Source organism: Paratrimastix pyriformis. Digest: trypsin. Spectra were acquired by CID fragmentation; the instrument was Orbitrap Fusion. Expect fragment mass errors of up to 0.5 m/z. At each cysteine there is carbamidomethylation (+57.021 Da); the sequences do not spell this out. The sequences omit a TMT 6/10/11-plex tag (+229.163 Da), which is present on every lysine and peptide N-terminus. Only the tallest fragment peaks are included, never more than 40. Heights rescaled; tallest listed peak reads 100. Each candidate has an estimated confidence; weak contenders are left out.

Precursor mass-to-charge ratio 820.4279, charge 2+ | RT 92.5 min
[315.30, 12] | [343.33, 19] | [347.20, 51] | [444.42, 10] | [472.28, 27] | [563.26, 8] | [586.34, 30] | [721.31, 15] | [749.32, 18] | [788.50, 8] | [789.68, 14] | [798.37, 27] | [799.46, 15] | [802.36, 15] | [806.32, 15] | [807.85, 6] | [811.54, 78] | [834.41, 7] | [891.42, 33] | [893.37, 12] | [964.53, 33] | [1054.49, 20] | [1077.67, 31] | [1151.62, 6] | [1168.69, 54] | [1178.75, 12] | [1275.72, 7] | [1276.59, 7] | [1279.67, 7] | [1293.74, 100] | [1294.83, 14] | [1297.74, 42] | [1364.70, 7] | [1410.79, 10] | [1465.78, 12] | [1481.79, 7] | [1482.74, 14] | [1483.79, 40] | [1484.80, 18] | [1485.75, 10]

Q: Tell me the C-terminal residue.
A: R, that is, arginine.

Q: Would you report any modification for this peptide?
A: The answer is no.

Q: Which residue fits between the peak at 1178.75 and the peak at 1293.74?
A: Peak-to-peak difference 114.99; matches aspartate (D), residue mass 115.03.

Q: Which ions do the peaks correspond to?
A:
* 347.20 = y3 +ATR
* 563.26 = y5 +TD
* 834.41 = y8 +SAI
* 891.42 = y9 +G
* 1054.49 = y10 +Y
* 1168.69 = y11 +N
* 1297.74 = y12 +E
* 343.33 = b1 +L
* 472.28 = b2 +E
* 586.34 = b3 +N
* 749.32 = b4 +Y
* 806.32 = b5 +G
* 893.37 = b6 +S
* 964.53 = b7 +A
* 1077.67 = b8 +I
* 1178.75 = b9 +T
* 1293.74 = b10 +D
* 1364.70 = b11 +A
* 1465.78 = b12 +T
* 1151.62 = y11-NH3
* 1279.67 = y12-H2O
* 788.50 = b5-H2O
* 1275.72 = b10-H2O
* 1276.59 = b10-NH3
* 315.30 = a1
* 444.42 = a2
* 721.31 = a4
* 811.54 = parent-H2O++
* 1294.83 = b10 isotope

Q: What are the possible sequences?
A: LENYGSAITDATR
Estimated confidence: 0.99

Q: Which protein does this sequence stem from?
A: Serine/threonine-protein phosphatase (PAPYR_3563, A0ABQ8US54), residues 96 to 108.

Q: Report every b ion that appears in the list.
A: b1, b2, b3, b4, b5, b6, b7, b8, b9, b10, b11 and b12.